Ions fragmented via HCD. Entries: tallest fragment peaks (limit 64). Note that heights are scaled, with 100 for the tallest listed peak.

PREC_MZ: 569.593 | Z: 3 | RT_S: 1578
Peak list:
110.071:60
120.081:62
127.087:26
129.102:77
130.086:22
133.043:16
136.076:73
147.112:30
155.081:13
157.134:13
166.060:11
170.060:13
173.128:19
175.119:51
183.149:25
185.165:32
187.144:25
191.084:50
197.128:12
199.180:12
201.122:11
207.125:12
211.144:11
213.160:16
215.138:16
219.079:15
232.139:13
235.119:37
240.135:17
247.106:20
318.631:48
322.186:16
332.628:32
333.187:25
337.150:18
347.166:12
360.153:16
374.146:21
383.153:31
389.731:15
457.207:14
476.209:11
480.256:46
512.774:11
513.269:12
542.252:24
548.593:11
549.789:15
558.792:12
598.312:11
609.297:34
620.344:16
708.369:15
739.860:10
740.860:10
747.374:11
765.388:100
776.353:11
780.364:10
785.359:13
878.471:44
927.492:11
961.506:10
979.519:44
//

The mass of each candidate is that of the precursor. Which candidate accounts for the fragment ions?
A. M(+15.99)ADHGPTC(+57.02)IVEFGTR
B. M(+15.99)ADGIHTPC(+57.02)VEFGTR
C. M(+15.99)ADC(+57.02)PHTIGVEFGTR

C
Compare the matched b and y ions: 7 for A, 7 for B and 11 for C.

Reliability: 0.99
Explained peaks: {"y_7": 765.388, "imm(F)": 120.081, "imm(H)": 110.071, "y_1": 175.119, "a_2": 191.084, "y_4": 480.256, "y_8": 878.471, "y_9": 979.519, "y_5": 609.297, "y_3": 333.187, "imm(C(cam))": 133.043, "b_2": 219.079, "y_6": 708.369, "y_10-H2O++": 549.789, "b_2-CH4SO": 155.081, "y_10++": 558.792, "y_7-H2O": 747.374, "y_11-H2O++": 598.312, "y_14++": 780.364, "y_9-H2O": 961.506}